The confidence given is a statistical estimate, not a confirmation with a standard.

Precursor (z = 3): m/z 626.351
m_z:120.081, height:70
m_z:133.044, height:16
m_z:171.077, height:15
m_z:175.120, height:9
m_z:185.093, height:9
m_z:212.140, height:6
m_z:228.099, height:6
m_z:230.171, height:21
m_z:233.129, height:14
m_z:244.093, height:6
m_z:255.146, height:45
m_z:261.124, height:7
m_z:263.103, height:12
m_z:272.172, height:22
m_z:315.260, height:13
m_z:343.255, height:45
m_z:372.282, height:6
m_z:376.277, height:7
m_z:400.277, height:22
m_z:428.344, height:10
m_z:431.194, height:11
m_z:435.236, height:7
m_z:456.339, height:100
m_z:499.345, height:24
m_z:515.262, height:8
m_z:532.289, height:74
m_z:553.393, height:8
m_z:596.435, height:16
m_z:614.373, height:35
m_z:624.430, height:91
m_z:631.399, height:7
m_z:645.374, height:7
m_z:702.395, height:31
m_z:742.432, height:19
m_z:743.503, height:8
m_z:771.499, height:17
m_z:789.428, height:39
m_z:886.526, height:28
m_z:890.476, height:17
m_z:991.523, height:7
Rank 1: [TMT6plex]-LLPAFN[Deamidated]TTSGLPYPR, confident, 99%
PTMs: a TMT 6/10/11-plex tag on the N-terminus and deamidation on N6
Elemental formula: C85[13C]4H138N19[15N]O24
Calculated mass: 1876.0297 Da
Protein match: ER degradation-enhancing alpha-mannosidase-like protein 3 (Edem3, Q2HXL6)
Location: 191-205
Organism: Mus musculus
Order not fixed by the main ion series: none
Fragment ions:
120.081 imm. F
175.120 y1
230.171 whole tag
233.129 internal-PY-CO
255.146 y2-NH3
261.124 internal-PY
263.103 internal-FN[Deamidated]
272.172 y2
315.260 a1
343.255 b1
428.344 a2
431.194 internal-PAFN[Deamidated]
435.236 y3
456.339 b2
515.262 y4-NH3
532.289 y4
553.393 b3
596.435 a4
624.430 b4
645.374 y5
702.395 y6
743.503 a5
771.499 b5
789.428 y7
886.526 b6
890.476 y8
991.523 y9

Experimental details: The sample was obtained from Mus musculus. Conditions of this sample: strain: C57BL/6J; material: pancreatic islets.